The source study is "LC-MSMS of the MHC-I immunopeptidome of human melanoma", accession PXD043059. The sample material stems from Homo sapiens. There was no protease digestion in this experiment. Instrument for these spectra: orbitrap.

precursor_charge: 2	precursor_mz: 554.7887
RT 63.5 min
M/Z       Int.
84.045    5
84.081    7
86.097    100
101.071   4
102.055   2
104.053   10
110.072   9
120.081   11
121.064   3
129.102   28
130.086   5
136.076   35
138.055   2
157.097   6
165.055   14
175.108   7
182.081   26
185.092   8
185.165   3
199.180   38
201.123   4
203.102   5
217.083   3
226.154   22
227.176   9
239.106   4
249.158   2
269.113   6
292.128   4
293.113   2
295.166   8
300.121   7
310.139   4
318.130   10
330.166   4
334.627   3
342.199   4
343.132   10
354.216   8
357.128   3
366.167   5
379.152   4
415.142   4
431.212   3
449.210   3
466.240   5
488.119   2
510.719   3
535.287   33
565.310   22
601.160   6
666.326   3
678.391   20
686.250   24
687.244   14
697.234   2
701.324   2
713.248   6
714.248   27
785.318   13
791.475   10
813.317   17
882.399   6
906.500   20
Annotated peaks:
84.045 → immonium Q-NH3
84.081 → immonium K-NH3
86.097 → immonium L/I
101.071 → immonium Q
104.053 → immonium M
136.076 → immonium Y
182.081 → y1
199.180 → a2
227.176 → b2
292.128 → y2-H2O
293.113 → y2-NH3
310.139 → y2
330.166 → int. LDT
342.199 → b3
354.216 → int. PKQ
535.287 → y4
666.326 → y5
882.399 → y7
Rank 1: LLDTMPKQY
Match confidence: confident, 99%
Explained intensity: 43%; Backbone bonds with an ion: 6 of 8; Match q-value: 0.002; Species: Homo sapiens; Stretches of unproven order: P6-K7